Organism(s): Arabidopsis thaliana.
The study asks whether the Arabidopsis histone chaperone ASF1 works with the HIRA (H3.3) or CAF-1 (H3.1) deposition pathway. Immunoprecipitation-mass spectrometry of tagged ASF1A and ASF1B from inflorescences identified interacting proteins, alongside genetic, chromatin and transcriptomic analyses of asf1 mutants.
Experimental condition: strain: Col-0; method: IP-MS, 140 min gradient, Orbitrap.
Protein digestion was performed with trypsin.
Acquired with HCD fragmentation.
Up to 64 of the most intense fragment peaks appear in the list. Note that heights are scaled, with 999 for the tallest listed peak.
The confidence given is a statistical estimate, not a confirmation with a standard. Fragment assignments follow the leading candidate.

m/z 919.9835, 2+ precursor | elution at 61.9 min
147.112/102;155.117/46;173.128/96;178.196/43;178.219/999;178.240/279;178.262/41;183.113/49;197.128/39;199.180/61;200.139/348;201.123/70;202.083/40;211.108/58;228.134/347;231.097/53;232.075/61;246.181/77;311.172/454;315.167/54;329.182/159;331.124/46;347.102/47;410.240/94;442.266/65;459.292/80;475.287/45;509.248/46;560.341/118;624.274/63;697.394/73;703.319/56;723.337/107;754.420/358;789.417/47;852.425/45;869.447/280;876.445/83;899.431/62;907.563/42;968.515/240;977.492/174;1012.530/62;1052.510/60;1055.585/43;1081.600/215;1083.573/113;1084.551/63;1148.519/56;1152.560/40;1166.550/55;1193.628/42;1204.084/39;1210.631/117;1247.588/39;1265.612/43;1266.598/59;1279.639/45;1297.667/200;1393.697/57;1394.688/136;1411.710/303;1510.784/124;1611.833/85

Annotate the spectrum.
147.112  y1+
246.181  y2+
459.292  y5+
560.341  y6+
697.394  y7+
754.420  y8+
869.447  y9+
968.515  y10+
1081.600  y11+
1210.631  y12+
1297.667  y13+
1411.710  y14+
1510.784  y15+
1611.833  y16+
228.134  b2+
329.182  b3+
442.266  y5-NH3+
852.425  y9-NH3+
1393.697  y14-H2O+
1394.688  y14-NH3+
211.108  b2-NH3+
311.172  b3-H2O+
410.240  b4-H2O+
200.139  a2+
173.128  TV-CO internal
183.113  TV-H2O internal
201.123  TV internal
202.083  NS internal
315.167  TVN internal
331.124  NSE internal

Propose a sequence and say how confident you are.
1. NLTVNSELVDGHTGGVVK - 0.99

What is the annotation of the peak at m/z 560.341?
The ion observed at m/z 560.341 is y6+. It represents the last 6 residues (TGGVVK), charge 1+.

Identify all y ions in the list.
y1, y2, y5, y6, y7, y8, y9, y10, y11, y12, y13, y14, y15 and y16.

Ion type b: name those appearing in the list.
b2 and b3.

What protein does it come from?
COP1-interacting protein 4 (CIP4, Q9C5U5), residues 241 to 258 (other genes whose proteins hold it: 3).